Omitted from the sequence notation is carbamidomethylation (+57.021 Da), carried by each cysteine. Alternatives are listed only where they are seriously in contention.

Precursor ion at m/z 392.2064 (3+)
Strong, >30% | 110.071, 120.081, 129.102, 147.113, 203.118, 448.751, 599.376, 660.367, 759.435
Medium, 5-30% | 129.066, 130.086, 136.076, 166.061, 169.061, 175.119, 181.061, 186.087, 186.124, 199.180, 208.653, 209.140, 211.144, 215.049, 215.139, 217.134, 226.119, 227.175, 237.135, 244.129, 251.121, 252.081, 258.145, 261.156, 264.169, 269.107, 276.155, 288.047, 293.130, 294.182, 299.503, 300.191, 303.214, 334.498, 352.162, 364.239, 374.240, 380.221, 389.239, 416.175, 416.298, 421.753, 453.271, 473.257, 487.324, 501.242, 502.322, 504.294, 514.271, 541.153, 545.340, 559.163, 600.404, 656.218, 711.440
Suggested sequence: FMHVDELKR - 0.99
Modified residues: none | Error: +0.8 ppm | Matched intensity: 39% | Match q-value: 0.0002 | Observed mass: 1173.597 Da | Stretches of unproven order: none
Annotated peaks: [(175.119, "y_1"), (303.214, "y_2"), (416.298, "y_3"), (208.653, "y_3²⁺"), (545.340, "y_4"), (660.367, "y_5"), (759.435, "y_6"), (380.221, "y_6²⁺"), (448.751, "y_7²⁺"), (299.503, "y_7³⁺"), (514.271, "y_8²⁺"), (416.175, "b_3"), (264.169, "y_4-H2O²⁺"), (251.121, "a_2"), (352.162, "internal HVD"), (110.071, "imm H"), (120.081, "imm F")]

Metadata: The sample was digested using trypsin. Note that the data were acquired on Orbitrap Exploris 480 with HCD fragmentation.